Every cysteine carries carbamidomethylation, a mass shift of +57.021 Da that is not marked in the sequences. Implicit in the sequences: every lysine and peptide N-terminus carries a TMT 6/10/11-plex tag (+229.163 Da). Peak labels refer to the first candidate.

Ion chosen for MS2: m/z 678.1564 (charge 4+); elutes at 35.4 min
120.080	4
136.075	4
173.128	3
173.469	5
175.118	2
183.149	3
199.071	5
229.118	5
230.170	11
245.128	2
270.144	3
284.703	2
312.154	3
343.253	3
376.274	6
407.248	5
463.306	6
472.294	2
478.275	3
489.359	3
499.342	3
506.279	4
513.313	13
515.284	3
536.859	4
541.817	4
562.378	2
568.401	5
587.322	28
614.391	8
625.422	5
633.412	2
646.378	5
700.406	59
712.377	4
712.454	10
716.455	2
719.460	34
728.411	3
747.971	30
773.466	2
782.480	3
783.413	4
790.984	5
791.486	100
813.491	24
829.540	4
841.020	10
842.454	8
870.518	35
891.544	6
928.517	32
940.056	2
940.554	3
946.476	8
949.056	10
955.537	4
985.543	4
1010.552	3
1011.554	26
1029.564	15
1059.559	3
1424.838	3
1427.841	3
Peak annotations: y1+ +R (175.118), y5+ (513.313), y7+ +FL (773.466), y8+ +P (870.518), y9++ +K (614.391), y11++ +PI (719.460), y12++ +G (747.971), y13++ +S (791.486), y14++ +V (841.020), y15++ +T (891.544), y16++ +D (949.056), b1+ +I (343.253), b2+ +E (472.294), b3+ +D (587.322), b4+ +L (700.406), b5+ +L (813.491), b6+ +D (928.517), b7+ +T (1029.564), y13-H2O++ (782.480), y16-H2O++ (940.056), b7-H2O+ (1011.554), int DL (229.118), int PF (245.128), int PIK (568.401), int GPIK (625.422), F immonium (120.080), tag ion (230.170), y16-H2O++ 13C (940.554)
Top hit: IEDLLDTVSGPIKPFLPAIGR
Chance of being right: 90%
Lower-ranked matches: none close
PTMs: only the fixed ones
Calculated mass: 2708.5882 Da
Precursor error: +3.0 ppm
Matched intensity: 77%
Cleavages seen: 15 of 20
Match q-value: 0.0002
Source protein: Uncharacterized protein (CTHT_0057550, G0SCK4)
Location: 40-60
Order not fixed by the main ion series: P11-I12, F15-L16, P17-G20

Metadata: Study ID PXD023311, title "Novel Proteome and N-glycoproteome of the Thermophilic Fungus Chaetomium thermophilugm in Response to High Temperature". This one is from Thermochaetoides thermophila. Sample details: strain: CGMCC 3.17990; material: mycelium; medium: CCM medium; time: 3 days growth; temperature: 30, 50 and 55 °C mixed in one TMT set; fraction: 10. The proteins underwent trypsin digestion. The measurements used Q Exactive Plus as the mass spectrometer and HCD for fragmentation.